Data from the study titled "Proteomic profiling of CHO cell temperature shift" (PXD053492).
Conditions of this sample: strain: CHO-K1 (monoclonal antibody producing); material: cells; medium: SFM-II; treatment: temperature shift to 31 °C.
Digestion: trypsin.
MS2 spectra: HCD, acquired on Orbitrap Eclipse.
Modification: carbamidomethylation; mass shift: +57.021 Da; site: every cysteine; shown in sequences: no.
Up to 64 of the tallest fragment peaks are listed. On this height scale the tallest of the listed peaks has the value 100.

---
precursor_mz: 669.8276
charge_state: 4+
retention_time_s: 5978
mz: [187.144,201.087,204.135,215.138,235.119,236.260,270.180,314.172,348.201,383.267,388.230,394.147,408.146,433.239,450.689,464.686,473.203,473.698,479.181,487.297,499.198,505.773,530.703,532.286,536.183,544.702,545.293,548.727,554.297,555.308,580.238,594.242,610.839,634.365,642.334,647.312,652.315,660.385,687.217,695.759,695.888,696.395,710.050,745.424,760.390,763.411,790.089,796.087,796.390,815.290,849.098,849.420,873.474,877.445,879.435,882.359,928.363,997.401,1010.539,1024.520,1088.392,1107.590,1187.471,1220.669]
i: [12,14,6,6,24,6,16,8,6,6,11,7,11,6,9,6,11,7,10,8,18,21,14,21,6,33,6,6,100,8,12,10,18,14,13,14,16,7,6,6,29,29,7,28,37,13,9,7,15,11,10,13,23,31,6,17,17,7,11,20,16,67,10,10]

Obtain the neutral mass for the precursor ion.
2675.281 Da, found by subtracting 1.00728 from the m/z and multiplying the difference by 4.

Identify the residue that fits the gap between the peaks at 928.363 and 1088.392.
Observed difference: 160.029. Matching residue: cysteine (C) with carbamidomethylation. Residue mass: 160.031.

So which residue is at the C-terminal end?
R, that is, arginine.

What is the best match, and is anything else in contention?
MCEEHQLCVVAVLPHILDTGAAGR (0.99)

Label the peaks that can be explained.
y6+	532.286
y7+	647.312
y8+	760.390
y9+	873.474
y10+	1010.539
y10++	505.773
y11+	1107.590
y11++	554.297
y12+	1220.669
y12++	610.839
y13++	660.385
y14++	695.888
y15++	745.424
y23+++	849.098
b5+	687.217
b6+	815.290
b6++	408.146
b7+	928.363
b7++	464.686
b8+	1088.392
b8++	544.702
b9+	1187.471
b9++	594.242
y11-H2O++	545.293
b8-NH3++	536.183
PH internal	235.119
VVA internal	270.180
LPH internal	348.201
VAVL internal	383.267
y14++ M+1	696.395
Looks chimeric with: EALFNEFVAAAR [z=2] - b2+ 201.087, b3+ 314.172, y4+ 388.230, y5+ 487.297, y6+ 634.365, y7+ 763.411, y9+ 1024.520